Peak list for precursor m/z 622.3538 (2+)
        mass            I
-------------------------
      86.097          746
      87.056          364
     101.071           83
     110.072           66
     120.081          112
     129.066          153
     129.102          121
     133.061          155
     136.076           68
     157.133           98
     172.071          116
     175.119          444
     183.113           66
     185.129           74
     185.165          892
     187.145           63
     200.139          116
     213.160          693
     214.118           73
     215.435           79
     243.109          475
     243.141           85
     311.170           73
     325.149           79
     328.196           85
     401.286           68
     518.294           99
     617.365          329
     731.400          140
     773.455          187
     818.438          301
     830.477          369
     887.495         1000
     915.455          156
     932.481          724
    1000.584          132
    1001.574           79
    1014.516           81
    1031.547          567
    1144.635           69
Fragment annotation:
| m/z | ion |
|---|---|
| 175.119 | y1 |
| 401.286 | y3 |
| 617.365 | y5 |
| 731.400 | y6 |
| 818.438 | y7 |
| 932.481 | y8 |
| 1031.547 | y9 |
| 1144.635 | y10 |
| 213.160 | b2 |
| 915.455 | y8-NH3 |
| 1014.516 | y9-NH3 |
| 185.165 | a2 |
| 214.118 | internal VN |
| 86.097 | imm L/I |
| 87.056 | imm N |
Interpretation: VLVNSNSELIR
Conf.: very high, 99%
PTMs: none
Elemental formula: C53H94N16O18
Mass error: -0.1 ppm
Intensity explained: 58%
Bonds covered: 8 of 10
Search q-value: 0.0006
Measured neutral mass: 1242.693 Da
Residues the ladder does not order: S7-E8

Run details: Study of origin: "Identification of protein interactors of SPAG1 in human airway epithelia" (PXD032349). The sample derives from Homo sapiens. SPAG1 immunoprecipitates were run briefly into SDS-PAGE, reduced, alkylated and digested with trypsin in gel, then desalted on C18. They were analysed by nanoLC (C18, 120 min) on a Q Exactive HF with data-dependent top-15 HCD. Proteins were subjected to digestion with trypsin. Spectra were recorded on Q Exactive HF using HCD fragmentation.